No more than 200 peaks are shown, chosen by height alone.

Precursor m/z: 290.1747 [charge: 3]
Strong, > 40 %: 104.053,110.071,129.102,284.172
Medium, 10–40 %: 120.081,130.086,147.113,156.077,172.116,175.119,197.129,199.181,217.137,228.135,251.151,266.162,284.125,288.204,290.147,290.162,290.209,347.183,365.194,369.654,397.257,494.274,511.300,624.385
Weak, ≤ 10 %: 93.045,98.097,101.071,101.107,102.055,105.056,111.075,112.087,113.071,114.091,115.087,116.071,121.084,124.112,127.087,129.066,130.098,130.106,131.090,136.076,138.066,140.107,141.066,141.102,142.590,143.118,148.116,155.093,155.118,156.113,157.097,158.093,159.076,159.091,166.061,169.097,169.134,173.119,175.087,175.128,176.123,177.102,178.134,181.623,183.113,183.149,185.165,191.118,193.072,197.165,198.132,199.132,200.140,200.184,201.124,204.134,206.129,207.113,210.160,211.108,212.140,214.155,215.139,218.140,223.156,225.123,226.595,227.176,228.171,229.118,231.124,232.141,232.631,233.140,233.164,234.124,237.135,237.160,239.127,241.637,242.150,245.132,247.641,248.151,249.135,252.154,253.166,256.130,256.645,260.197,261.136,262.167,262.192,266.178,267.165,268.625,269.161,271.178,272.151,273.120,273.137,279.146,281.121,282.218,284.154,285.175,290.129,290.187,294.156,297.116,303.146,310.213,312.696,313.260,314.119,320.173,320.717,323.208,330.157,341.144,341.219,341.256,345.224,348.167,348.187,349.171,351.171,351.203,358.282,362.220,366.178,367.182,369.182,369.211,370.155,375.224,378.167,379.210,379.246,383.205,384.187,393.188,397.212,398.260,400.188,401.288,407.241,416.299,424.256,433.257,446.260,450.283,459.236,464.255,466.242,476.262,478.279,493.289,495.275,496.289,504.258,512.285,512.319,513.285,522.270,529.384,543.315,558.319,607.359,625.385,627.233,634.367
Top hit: MLLNLHK 0.98
Monoisotopic mass: 867.5000 Da; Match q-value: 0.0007; From protein: 26S proteasome non-ATPase regulatory subunit 14 (Psmd14, G3I179); Position in protein: 216-222; Stretches of unproven order: M1-L2
Fragment annotation:
* 101.107 = imm K
* 104.053 = imm M
* 105.056 = imm M+i
* 110.071 = imm H
* 111.075 = imm H+i
* 129.102 = y1-18
* 130.086 = y1-17
* 130.106 = y1-18+i
* 131.090 = y1-17+i
* 142.590 = y2(2+)
* 147.113 = y1
* 148.116 = y1+i
* 199.132 = y3(2+)
* 217.137 = a2
* 218.140 = a2+i
* 245.132 = b2
* 247.641 = y4-17(2+)
* 266.162 = y2-18
* 267.165 = y2-18+i
* 284.172 = y2
* 285.175 = y2+i
* 312.696 = y5(2+)
* 341.219 = internal LLN
* 365.194 = internal NLH
* 379.246 = y3-18
* 397.257 = y3
* 398.260 = y3+i
* 478.279 = internal LNLH
* 493.289 = y4-18
* 494.274 = y4-17
* 495.275 = y4-17+i
* 511.300 = y4
* 607.359 = y5-17
* 624.385 = y5
* 625.385 = y5+i

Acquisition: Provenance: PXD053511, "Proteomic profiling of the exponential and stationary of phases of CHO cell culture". The sample was obtained from Cricetulus griseus. Conditions of this sample: strain: CHO-K1GS (non-antibody producing); material: cell pellet; medium: CD FortiCHO with 4 mM L-glutamine; treatment: cycloheximide before harvest; dose: 100 µg/ml for 5 min; time: 96 h (exponential phase). Proteins were cut into peptides with trypsin. How were the spectra acquired? On Orbitrap Eclipse, using HCD.